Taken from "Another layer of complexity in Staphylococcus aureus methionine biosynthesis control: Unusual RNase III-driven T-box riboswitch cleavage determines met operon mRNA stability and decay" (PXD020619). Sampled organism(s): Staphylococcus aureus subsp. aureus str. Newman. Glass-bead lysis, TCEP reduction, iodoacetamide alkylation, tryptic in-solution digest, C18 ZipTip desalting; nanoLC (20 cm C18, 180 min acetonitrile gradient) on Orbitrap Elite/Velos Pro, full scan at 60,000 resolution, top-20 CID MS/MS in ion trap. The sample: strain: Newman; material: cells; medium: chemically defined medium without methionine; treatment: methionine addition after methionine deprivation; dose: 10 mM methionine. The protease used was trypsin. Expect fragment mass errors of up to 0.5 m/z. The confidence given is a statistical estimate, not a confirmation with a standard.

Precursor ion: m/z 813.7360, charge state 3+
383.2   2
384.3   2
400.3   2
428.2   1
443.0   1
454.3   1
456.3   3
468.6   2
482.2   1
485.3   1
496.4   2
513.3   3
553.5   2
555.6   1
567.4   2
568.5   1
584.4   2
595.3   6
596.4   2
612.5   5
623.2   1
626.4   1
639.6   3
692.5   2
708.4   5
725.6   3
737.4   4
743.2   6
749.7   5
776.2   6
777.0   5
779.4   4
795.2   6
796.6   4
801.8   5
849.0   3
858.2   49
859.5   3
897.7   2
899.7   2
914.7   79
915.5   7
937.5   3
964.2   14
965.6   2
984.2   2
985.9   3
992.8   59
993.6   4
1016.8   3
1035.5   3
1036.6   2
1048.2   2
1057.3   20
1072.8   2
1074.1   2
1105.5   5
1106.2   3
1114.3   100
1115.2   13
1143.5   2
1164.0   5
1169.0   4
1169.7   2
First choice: LVNEGVISEDEMHSFIEQVQK[Label:13C(6)15N(2)], 99%
PTMs: a heavy SILAC label on K21; Molecular formula: C99[13C]6H167N25[15N]2O37S; Monoisotopic mass: 2438.1879 Da; Share of listed intensity explained: 70%; Bond coverage: 9 of 20; Organism: Staphylococcus aureus; Residues the ladder does not order: L1-V2, S8-D10, E11-S14, F15-E17, Q18-K21
Ions assigned:
899.7: y7
692.5: y11++
858.2: y14++ +SED
914.7: y15++ +I
964.2: y16++ +V
992.8: y17++ +G
1057.3: y18++ +E
1114.3: y19++ +N
456.3: b4
513.3: b5 +G
612.5: b6 +V
725.6: b7 +I
965.6: b17++
595.3: b6-NH3
708.4: b7-NH3
596.4: b6-NH3 isotope